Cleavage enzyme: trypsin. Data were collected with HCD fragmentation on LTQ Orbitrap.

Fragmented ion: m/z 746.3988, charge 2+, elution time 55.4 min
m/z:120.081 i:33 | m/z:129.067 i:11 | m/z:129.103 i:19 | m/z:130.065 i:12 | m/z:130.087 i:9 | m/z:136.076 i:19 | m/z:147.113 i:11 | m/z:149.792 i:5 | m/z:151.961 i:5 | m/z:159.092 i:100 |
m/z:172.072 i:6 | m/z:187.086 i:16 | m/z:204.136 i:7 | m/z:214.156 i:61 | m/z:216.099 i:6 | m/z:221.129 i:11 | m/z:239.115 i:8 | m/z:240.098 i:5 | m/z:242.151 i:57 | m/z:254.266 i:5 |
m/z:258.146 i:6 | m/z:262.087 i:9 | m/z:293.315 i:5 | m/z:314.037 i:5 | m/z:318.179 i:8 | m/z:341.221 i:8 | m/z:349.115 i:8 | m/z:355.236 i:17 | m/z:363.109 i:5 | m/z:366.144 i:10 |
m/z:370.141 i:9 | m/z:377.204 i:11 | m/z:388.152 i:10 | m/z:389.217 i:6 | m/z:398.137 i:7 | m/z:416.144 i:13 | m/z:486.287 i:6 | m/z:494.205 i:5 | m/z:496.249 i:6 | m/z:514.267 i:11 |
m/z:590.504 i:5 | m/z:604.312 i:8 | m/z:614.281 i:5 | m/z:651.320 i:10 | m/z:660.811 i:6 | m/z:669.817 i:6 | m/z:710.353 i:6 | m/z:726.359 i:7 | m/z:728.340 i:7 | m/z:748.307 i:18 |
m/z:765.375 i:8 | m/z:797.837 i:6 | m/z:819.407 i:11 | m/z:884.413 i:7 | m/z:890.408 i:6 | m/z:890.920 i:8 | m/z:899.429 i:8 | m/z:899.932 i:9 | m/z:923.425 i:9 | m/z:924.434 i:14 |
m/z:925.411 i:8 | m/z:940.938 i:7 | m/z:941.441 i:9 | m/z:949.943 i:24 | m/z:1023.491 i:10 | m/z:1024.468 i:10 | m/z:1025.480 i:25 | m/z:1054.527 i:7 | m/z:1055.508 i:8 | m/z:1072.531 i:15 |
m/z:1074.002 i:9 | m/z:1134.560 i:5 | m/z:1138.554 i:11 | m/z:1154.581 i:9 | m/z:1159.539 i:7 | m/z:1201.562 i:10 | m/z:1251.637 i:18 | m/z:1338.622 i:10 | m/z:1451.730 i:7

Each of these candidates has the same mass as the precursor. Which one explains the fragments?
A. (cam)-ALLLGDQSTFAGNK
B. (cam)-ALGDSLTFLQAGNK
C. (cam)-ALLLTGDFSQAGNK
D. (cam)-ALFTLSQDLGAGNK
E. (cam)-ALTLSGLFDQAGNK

C
The b and y ion matches total 7 for A, 5 for B, 9 for C, 5 for D and 5 for E.

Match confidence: highly likely, 85%
Ions assigned: 120.081: imm(F); 129.067: b1+; 129.103: y1-H2O+; 130.087: y1-NH3+; 147.113: y1+; 214.156: a2+; 242.151: b2+; 318.179: y3+; 355.236: b3+; 389.217: y4+; 604.312: y6+; 923.425: y9+; 1024.468: y10+